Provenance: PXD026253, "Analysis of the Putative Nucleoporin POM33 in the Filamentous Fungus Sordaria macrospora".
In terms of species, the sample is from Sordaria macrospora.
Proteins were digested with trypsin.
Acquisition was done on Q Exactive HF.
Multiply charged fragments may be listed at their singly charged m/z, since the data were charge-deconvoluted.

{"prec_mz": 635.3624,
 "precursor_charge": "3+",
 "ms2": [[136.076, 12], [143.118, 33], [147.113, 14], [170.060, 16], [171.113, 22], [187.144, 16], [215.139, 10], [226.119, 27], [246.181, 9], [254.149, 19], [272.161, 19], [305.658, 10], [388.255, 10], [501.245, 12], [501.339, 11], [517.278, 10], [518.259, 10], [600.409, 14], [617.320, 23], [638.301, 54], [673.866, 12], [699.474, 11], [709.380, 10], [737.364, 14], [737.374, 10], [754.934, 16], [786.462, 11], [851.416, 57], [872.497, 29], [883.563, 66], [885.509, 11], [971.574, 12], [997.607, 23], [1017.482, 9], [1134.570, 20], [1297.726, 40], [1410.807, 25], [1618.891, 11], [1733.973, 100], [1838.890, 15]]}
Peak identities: y1 +K (147.113) | y2 +V (246.181) | y4 +AA (388.255) | y5 +L (501.339) | y6 +V (600.409) | y7 +V (699.474) | y9 +PS (883.563) | y10 +N (997.607) | y14^2+ (754.934) | y16 +PQ (1733.973) | b2 +VA (171.113) | a2 (143.118) | internal PQFQ (501.245) | internal PQFQH (638.301) | internal PQFQHV (737.374)
Candidate: VAPQFQHVNPSVVLAAVK (confident, 99%)
Modifications: none
Calculated monoisotopic mass: 1903.0680 Da
Precursor mass error: -1.4 ppm
Bond coverage: 10 of 17
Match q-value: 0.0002
Protein: AP complex subunit beta (SMACR_06034, A0A8S8ZAG0)
Position in protein: 248-265
Taxon: Sordaria macrospora
Residues the ladder does not order: V1-A2, P3-Q4, F5-V8, P10-S11